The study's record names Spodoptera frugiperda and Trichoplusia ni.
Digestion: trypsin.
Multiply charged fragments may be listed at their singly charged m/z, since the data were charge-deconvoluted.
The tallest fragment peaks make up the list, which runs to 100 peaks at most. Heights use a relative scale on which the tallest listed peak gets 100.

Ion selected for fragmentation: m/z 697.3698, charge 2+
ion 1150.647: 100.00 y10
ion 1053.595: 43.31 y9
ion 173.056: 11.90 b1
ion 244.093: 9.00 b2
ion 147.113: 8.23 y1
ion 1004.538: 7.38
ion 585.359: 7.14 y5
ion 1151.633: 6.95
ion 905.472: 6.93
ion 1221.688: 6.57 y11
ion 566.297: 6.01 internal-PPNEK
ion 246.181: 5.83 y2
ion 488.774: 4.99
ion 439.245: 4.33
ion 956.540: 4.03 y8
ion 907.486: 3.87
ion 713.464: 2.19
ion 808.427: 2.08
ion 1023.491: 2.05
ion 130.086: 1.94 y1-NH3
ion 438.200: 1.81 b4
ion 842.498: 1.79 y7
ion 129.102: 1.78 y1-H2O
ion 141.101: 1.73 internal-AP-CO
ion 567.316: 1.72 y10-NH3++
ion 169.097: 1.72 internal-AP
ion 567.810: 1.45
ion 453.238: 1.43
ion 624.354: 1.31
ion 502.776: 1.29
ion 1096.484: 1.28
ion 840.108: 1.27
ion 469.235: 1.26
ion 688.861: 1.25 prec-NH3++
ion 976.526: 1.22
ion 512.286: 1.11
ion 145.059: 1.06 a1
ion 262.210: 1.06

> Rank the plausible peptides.
[+43.0058]-EAPPNEKPEIVK 90%

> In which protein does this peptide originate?
40S ribosomal protein S15 (LOC118274406, Q962R4, Spodoptera frugiperda), residues 68 to 79.

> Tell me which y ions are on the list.
y1, y2, y5, y7, y8, y9, y10 and y11.

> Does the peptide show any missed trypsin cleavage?
None.